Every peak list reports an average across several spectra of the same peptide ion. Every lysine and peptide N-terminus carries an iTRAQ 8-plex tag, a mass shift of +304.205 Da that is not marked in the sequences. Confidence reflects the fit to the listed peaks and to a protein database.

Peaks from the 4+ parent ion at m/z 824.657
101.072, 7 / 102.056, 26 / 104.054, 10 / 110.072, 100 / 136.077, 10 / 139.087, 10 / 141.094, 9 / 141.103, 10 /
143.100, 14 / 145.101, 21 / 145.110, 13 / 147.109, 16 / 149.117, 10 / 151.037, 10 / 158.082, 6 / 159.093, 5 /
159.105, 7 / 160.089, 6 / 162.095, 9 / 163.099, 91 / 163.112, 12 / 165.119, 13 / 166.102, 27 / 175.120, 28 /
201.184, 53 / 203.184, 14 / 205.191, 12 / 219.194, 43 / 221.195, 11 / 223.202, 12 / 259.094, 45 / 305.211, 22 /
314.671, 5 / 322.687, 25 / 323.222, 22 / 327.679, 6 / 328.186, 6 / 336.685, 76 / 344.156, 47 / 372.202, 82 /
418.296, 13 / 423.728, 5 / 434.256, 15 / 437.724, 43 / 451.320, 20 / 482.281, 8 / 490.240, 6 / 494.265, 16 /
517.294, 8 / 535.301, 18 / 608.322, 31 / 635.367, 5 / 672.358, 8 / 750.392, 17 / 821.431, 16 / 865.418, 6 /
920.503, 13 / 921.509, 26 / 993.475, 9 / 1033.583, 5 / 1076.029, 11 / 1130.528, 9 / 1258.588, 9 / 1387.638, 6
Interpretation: ETHAMLLDVLSEQHEQHQDLFNSNR (confidence 0.99)
PTMs: only the fixed ones
Molecular formula: C133[13C]7H219N42[15N]O47S
Calculated mass: 3294.5994 Da
Bonds covered: 15 of 24
Protein: Chromosome partition protein MukB (mukB, P22523)
Order taken from the database: L7-D8, V9-H14, L20-F21, N22-N24
Identified fragments:
101.072	imm. Q
102.056	imm. E
104.054	imm. M
110.072	imm. H
175.120	y1
305.211	intact tag
327.679	b3-H2O(2+)
328.186	LDV internal
336.685	b3(2+)
372.202	b4(2+)
434.256	b1
437.724	b5(2+)
490.240	y4
494.265	b6(2+)
517.294	b2-H2O
535.301	b2
608.322	b8(2+)
672.358	b3
750.392	y6
865.418	y7
993.475	y8
1130.528	y9
1258.588	y10
1387.638	y11

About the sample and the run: Material from Escherichia coli was analysed. Dissociation method: HCD.